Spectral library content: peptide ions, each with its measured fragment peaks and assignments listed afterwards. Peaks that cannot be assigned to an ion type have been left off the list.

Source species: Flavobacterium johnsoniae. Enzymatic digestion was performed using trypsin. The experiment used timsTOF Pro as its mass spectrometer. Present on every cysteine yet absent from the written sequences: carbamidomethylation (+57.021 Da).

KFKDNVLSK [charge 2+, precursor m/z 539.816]
276.172 = 14.6 = b2
404.269 = 20.0 = b3
423.245 = 13.6 = b7^2+
442.230 = 14.4 = internal-DNVL
457.240 = 13.4 = internal-KDNV
531.306 = 85.3 = precursor-17^2+
560.347 = 21.4 = y5
675.362 = 34.7 = y6
732.414 = 18.0 = b6
786.449 = 14.5 = y7-17
803.455 = 93.9 = y7
845.486 = 33.1 = b7
915.488 = 20.3 = b8-17
932.520 = 31.4 = b8
950.528 = 100.0 = y8
Conf.: 0.99